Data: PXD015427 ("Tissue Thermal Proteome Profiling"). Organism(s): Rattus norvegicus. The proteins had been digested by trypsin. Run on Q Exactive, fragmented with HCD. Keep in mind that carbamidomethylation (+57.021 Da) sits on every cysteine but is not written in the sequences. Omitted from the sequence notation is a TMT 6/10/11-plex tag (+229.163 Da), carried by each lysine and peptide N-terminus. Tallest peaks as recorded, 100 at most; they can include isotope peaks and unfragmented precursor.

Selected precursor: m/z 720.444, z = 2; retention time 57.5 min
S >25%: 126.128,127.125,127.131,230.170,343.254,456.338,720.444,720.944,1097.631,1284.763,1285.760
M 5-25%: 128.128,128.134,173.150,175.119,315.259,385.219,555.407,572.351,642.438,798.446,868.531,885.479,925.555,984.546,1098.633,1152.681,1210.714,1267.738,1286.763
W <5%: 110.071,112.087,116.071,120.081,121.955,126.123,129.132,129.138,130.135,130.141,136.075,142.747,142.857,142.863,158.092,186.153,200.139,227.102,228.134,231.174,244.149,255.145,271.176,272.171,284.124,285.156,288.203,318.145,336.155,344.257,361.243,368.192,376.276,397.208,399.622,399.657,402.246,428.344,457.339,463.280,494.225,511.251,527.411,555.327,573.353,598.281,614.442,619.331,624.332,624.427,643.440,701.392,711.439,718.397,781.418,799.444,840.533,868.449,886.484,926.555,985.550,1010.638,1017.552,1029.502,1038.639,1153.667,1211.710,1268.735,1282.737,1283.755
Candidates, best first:
1. LLVSPEGLNIR (0.99)
Mods: only the fixed ones; Bonds covered: 10 of 10; Stretches of unproven order: none
Peak assignments:
m/z 720.444: parent^2
m/z 126.128: tag reporter
m/z 230.170: intact tag
m/z 127.125: tag reporter
m/z 343.254: b1
m/z 720.944: parent^2 iso1
m/z 456.338: b2
m/z 127.131: tag reporter
m/z 1097.631: y10
m/z 175.119: y1
m/z 984.546: y9
m/z 885.479: y8
m/z 642.438: b4
m/z 555.407: b3
m/z 315.259: a1
m/z 572.351: y5
m/z 925.555: b7
m/z 128.128: tag reporter
m/z 798.446: y7
m/z 128.134: tag reporter
m/z 868.531: b6
m/z 1098.633: y10 iso1
m/z 1152.681: b9
m/z 385.219: y3-NH3
m/z 129.132: tag reporter
m/z 271.176: y2-NH3
m/z 428.344: a2
m/z 288.203: y2
m/z 284.124: internal PEG
m/z 985.550: y9 iso1
m/z 886.484: y8 iso1
m/z 1038.639: b8
m/z 781.418: y7-NH3
m/z 711.439: parent-H2O^2
m/z 227.102: internal PE
m/z 158.092: y1-NH3
m/z 200.139: internal LN-CO
m/z 129.138: tag reporter
m/z 527.411: a3
m/z 624.332: internal PEGLNI
m/z 624.427: b4-H2O
m/z 643.440: b4 iso1
m/z 228.134: internal LN
m/z 573.353: y5 iso1
m/z 130.135: tag reporter
m/z 511.251: internal PEGLN
m/z 868.449: y8-NH3
m/z 231.174: intact tag iso1
m/z 799.444: y7 iso1
m/z 344.257: b1 iso1
m/z 285.156: internal GLN
m/z 840.533: a6
m/z 1010.638: a8
m/z 555.327: y5-NH3
m/z 614.442: a4
m/z 457.339: b2 iso1
m/z 126.123: tag reporter
m/z 112.087: Imm-R-NH3
m/z 397.208: internal PEGL
m/z 701.392: y6
m/z 926.555: b7 iso1
m/z 402.246: y3
m/z 130.141: tag reporter